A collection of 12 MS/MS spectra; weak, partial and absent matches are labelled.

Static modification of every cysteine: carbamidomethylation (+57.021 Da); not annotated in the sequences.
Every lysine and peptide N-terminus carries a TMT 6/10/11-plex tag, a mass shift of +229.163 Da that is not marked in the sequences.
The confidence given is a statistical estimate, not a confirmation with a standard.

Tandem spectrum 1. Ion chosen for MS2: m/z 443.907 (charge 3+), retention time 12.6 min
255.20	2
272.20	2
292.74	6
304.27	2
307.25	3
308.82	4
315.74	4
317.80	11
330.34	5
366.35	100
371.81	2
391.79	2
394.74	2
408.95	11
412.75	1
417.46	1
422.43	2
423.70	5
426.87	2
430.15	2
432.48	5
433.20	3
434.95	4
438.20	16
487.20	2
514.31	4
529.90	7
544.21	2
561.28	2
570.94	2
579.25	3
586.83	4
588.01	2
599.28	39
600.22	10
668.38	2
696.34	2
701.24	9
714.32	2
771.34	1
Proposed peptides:
1) RTEN[+0.9840]GVGNPR: firm
Share of listed intensity explained: 63%
Order taken from the database: R1-T2, V6-N8, P9-R10
Fragment assignments:
mz,ion
255.20,y2-NH3
308.82,b3^2
366.35,b4^2
394.74,b5^2
422.43,y8^2
438.20,parent-H2O^3
529.90,b8^2
599.28,y6
600.22,y6 13C

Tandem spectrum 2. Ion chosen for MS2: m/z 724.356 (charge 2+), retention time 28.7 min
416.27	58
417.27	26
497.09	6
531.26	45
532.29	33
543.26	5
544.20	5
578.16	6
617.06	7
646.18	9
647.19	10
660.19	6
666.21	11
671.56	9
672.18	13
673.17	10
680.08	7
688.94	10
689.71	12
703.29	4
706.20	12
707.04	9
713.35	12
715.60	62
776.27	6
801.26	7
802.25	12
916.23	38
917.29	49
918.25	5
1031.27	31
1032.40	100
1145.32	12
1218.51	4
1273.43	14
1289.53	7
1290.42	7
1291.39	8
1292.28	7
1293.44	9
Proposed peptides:
1) GQQEEDDLQR at M+1: firm
Share of listed intensity explained: 52%
Order taken from the database: G1-Q2, L8-R10
Fragment assignments:
mz,ion
416.27,y3
531.26,y4
543.26,b3
646.18,y5
672.18,b4
715.60,parent-NH3^2
801.26,b5
916.23,b6
1031.27,b7
1032.40,y8

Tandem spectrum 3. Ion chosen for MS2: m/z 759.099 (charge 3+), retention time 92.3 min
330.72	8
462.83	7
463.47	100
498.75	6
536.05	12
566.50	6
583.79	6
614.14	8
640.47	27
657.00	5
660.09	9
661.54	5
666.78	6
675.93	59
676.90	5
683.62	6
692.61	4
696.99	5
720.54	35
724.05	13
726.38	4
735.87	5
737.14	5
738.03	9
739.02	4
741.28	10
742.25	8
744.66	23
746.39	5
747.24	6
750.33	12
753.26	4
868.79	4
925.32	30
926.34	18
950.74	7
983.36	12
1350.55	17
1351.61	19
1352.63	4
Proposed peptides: no reliable match

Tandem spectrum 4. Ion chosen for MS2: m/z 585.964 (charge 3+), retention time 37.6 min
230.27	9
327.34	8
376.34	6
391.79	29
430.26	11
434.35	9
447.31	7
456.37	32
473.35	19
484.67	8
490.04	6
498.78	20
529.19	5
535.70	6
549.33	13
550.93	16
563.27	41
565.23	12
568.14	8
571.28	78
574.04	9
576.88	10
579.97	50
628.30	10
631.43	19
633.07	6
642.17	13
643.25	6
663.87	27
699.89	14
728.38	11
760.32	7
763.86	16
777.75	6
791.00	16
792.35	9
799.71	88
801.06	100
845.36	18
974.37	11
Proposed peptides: no confident match

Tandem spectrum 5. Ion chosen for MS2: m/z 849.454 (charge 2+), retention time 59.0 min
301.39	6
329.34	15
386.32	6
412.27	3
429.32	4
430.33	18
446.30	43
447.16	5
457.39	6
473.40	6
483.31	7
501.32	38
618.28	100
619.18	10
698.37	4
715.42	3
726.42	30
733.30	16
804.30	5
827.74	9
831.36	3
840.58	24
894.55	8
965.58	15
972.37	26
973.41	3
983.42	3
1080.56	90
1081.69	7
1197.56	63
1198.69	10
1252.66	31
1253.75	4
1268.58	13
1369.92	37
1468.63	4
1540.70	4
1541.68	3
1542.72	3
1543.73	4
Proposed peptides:
1) VTAPQPAAN[+0.9840]GDLASR: firm
Share of listed intensity explained: 88%
Order taken from the database: P4-Q5, P6-A7, G10-D11, L12-R15
Fragment assignments:
mz,ion
301.39,a1
329.34,b1
412.27,b2-H2O
430.33,b2
446.30,y4
447.16,y4 13C
473.40,a3
483.31,b3-H2O
501.32,b3
618.28,y6
619.18,y6 13C
698.37,a5
715.42,y7-H2O
726.42,b5
733.30,y7
804.30,y8
840.58,parent-H2O^2
894.55,b7
965.58,b8
972.37,y10
973.41,y10 13C
1080.56,b9
1081.69,b9 13C
1197.56,y12
1198.69,y12 13C
1252.66,b11
1253.75,b11 13C
1268.58,y13

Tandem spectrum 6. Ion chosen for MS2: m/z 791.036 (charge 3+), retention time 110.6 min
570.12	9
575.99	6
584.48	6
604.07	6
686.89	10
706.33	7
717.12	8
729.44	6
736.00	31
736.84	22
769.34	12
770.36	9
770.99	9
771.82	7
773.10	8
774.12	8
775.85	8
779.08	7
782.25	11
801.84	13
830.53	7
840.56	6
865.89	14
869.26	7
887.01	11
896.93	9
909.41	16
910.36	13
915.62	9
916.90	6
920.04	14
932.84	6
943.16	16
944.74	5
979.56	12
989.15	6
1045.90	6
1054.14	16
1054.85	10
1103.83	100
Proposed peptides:
1) NNPEYSSFFGVMGASSAMVF: tentative
Fragment assignments:
mz,ion
686.89,b10^2
736.00,b11^2
769.34,y8
801.84,b12^2
865.89,b14^2
909.41,b15^2
979.56,b17-H2O^2
1054.14,b18^2
1103.83,b19^2

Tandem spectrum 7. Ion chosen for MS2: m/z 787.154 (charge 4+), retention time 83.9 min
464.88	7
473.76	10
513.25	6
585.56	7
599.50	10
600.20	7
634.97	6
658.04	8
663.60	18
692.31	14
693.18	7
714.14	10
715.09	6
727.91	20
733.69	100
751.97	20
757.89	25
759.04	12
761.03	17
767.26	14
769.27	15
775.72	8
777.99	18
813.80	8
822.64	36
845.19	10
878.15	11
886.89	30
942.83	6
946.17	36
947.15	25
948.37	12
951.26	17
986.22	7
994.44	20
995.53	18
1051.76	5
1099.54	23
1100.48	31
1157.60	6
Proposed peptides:
1) QIQDMTPLSEQEMNAHLAEESRK at M+2: firm
Share of listed intensity explained: 55%
Order taken from the database: Q1-D4, P7-L8, N14-K23
Fragment assignments:
mz,ion
473.76,b6^2
692.31,y10^2
714.14,b4
733.69,y17^3
757.89,y11^2
767.26,y18^3
822.64,y12^2
845.19,b5
886.89,y13^2
946.17,b6
947.15,b6 13C
951.26,y14^2
994.44,y15^2
1099.54,y17^2

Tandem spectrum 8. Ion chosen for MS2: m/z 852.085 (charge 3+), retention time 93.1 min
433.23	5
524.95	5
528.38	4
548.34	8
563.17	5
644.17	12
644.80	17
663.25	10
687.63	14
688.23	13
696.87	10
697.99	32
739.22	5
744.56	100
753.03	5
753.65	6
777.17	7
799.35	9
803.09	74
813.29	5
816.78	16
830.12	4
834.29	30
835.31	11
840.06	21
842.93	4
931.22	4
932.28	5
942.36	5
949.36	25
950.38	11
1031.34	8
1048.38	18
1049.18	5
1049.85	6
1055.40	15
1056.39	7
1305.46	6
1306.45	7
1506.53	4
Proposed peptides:
1) DEGPNAEISYSIVDGNDDGK at M+1: firm
Share of listed intensity explained: 71%
Order taken from the database: D1-A6, S9-Y10, G19-K20
Fragment assignments:
mz,ion
433.23,y2
524.95,y8^2
548.34,y3
644.17,b10-H2O^2
663.25,y4
687.63,b11-H2O^2
696.87,b11^2
744.56,b12-H2O^2
777.17,y5
803.09,b13^2
813.29,b6
834.29,y6
835.31,y6 13C
932.28,y7-NH3
942.36,b7
949.36,y7
950.38,y7 13C
1031.34,y8-NH3
1048.38,y8
1049.18,y8 13C
1055.40,b8
1056.39,b8 13C
1305.46,b10

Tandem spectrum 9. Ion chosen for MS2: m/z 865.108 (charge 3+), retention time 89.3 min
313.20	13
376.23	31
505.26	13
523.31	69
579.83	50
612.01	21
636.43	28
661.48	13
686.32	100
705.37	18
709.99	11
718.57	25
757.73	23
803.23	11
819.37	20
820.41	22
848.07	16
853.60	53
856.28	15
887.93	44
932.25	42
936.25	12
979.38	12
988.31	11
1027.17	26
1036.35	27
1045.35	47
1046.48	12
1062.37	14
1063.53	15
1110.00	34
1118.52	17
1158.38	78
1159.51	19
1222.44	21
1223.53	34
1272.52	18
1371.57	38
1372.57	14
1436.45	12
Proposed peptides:
1) GQCDLELINVCNENS[-18.0106]LFK: good
Share of listed intensity explained: 75%
Order taken from the database: G1-L5, N12-E13
Fragment assignments:
mz,ion
376.23,y1
505.26,y2-H2O
523.31,y2
579.83,b8^2
612.01,y8^2
636.43,y3
661.48,y9^2
686.32,b10^2
705.37,y4
718.57,y10^2
803.23,b5
819.37,y5
887.93,b13^2
932.25,b6
979.38,b15^2
1036.35,b16^2
1045.35,b7
1046.48,b7 13C
1062.37,y7
1110.00,b17^2
1158.38,b8
1159.51,b8 13C
1222.44,y8
1272.52,b9
1371.57,b10
1372.57,b10 13C

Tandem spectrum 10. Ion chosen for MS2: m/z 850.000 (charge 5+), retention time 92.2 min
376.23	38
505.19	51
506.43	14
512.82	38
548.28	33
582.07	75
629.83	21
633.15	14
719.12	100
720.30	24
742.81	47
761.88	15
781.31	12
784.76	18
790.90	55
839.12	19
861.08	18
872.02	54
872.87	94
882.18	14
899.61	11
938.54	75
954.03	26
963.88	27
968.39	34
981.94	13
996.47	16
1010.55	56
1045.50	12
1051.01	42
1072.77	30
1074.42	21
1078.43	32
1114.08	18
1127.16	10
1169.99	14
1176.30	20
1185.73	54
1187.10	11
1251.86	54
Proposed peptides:
1) TPGDFNYAYQKPENAAGSPDEEDYDYESQEK at M+1: good
Share of listed intensity explained: 46%
Order taken from the database: T1-Y7, P12-A16, P19-S28
Fragment assignments:
mz,ion
376.23,y1
505.19,y2
629.83,b9^2
633.15,y3
872.87,b11^2
938.54,y13^2
954.03,y21^3
981.94,y14^2
996.47,y22^3 or a7
1010.55,y15^2
1051.01,y23^3
1074.42,y24^3
1078.43,b15^2 or b8-NH3
1185.73,b18^2
1251.86,y20^2

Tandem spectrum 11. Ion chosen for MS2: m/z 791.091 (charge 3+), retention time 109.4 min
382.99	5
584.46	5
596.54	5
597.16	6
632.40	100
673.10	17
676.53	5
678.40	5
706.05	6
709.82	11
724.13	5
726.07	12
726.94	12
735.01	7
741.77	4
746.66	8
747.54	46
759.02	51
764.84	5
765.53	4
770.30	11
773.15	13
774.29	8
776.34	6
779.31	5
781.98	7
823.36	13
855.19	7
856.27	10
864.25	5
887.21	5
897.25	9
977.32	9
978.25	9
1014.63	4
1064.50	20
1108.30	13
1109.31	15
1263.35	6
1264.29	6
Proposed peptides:
1) ITFTGEADQAPGVEPGDIVLL: tentative
Fragment assignments:
mz,ion
632.40,b10^2
726.07,y7
759.02,b13^2
823.36,b14^2
855.19,y8
1064.50,b8 or b19^2
1108.30,y11
1263.35,b10

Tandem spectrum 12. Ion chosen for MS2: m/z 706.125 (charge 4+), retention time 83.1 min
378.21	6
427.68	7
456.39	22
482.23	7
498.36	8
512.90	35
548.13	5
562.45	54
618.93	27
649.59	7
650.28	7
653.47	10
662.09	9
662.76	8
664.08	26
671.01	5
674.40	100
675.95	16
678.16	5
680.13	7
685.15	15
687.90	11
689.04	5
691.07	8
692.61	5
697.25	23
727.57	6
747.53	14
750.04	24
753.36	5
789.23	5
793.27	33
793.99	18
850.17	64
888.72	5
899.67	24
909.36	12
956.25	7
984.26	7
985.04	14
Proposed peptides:
1) SHADDVGLVLSSLQASIYR[+14.0157]GGYNR: speculative
Fragment assignments:
mz,ion
378.21,b5^2
427.68,b6^2
456.39,b7^2
512.90,b8^2
562.45,b9^2
618.93,b10^2
750.04,y13^2
793.27,y14^2
850.17,y15^2
899.67,y16^2 or y7
956.25,y17^2

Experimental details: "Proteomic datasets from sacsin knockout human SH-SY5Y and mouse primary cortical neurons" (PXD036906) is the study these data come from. The sample was taken from Mus musculus. Proteolysis: trypsin. Fragmented by CID. Fragment m/z values are accurate only to about 0.5.